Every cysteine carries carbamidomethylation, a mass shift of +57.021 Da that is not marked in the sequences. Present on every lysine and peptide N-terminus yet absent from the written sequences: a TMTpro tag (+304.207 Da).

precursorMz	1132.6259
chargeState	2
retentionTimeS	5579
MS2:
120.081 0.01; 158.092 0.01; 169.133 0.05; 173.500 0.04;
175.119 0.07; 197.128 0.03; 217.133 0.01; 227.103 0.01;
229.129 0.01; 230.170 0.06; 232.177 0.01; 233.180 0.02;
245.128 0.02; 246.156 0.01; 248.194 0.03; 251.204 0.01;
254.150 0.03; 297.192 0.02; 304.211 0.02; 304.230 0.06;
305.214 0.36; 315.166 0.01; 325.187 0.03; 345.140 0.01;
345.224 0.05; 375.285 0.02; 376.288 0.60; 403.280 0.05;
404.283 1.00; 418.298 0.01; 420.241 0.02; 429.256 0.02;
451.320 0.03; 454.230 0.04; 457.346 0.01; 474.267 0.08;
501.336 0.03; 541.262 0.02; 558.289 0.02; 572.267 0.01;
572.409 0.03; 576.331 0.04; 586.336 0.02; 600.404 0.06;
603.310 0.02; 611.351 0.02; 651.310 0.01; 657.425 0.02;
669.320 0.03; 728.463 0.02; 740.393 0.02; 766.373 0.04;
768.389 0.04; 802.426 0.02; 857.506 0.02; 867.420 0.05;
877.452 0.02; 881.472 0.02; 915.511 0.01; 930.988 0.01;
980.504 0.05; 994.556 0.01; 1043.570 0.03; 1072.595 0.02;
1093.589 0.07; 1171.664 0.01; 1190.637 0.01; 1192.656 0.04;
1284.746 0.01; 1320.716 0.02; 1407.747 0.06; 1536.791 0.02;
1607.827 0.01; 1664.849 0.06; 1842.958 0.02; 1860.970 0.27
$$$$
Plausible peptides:
#1 VPVGAESQVLLTYEEVAR 99%
Modifications: only the fixed ones; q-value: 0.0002; Protein: MAGUK p55 subfamily member 3 (Mpp3, O88954); Species: Rattus norvegicus; Neutral mass: 2263.237 Da; Order not shown by the fragments: none
Peak labels: 404.28: b1 | 376.29: a1 | 305.21: cleaved tag | 1860.97: y17 | 474.27: y4 | 175.12: y1 | 1093.59: y9 | 1407.75: y12 | 1664.85: y15 | 600.40: b3 | 345.22: y3 | 867.42: y7 | 980.50: y8 | 169.13: internal PV-CO | 454.23: internal PVGAE | 766.37: y6 | 1192.66: y10 | 254.15: internal PVG | 325.19: internal PVGA | 197.13: internal PV | 572.41: a3 | 501.34: b2 | 1536.79: y13 | 1320.72: y11 | 657.43: b4 | 603.31: y5 | 541.26: internal PVGAES | 1842.96: y17-H2O | 857.51: b6 | 1072.60: b8 | 728.46: b5 | 229.13: y2-NH3 | 1607.83: y14 | 246.16: y2 | 1171.66: b9 | 158.09: y1-NH3 | 315.17: internal SQV | 930.99: y17++ | 345.14: internal ESQ | 1284.75: b10

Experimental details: Source organism: Rattus norvegicus. Experimental condition: material: whole brain. Peptides were produced with trypsin as the protease. Instrument: Orbitrap Fusion; fragmentation: HCD.